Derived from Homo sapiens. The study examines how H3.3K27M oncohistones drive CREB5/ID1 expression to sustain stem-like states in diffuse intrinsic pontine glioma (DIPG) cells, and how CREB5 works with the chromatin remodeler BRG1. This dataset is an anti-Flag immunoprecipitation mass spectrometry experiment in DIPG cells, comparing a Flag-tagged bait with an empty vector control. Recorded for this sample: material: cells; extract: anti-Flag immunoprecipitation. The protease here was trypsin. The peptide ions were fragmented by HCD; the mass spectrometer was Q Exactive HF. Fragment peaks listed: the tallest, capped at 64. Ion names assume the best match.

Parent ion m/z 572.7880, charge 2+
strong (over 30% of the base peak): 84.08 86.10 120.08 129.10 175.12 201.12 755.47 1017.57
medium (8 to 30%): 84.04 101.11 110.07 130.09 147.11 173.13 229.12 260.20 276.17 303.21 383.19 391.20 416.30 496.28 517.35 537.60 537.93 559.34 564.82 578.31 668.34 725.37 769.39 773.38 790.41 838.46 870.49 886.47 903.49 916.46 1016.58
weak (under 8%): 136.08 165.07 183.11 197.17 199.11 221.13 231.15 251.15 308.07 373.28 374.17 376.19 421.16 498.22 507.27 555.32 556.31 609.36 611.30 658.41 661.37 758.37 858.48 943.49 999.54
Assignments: 175.12 is y1; 303.21 is y2; 416.30 is y3; 517.35 is y4; 668.34 is y5; 769.39 is y6; 916.46 is y7; 229.12 is b2; 376.19 is b3; 201.12 is a2; 84.08 is Imm-K-NH3; 86.10 is Imm-L/I; 101.11 is Imm-K; 120.08 is Imm-F
Best match: DLFTC[+47.9847]TIKR, probability 90%
PTMs: trioxidation on C5
Chemical formula: C48H81N13O17S
Calculated monoisotopic mass: 1143.5594 Da
Explained intensity: 41%
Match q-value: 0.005
Protein: Cullin-associated NEDD8-dissociated protein 1 (CAND1, Q86VP6)
Residues: 567-575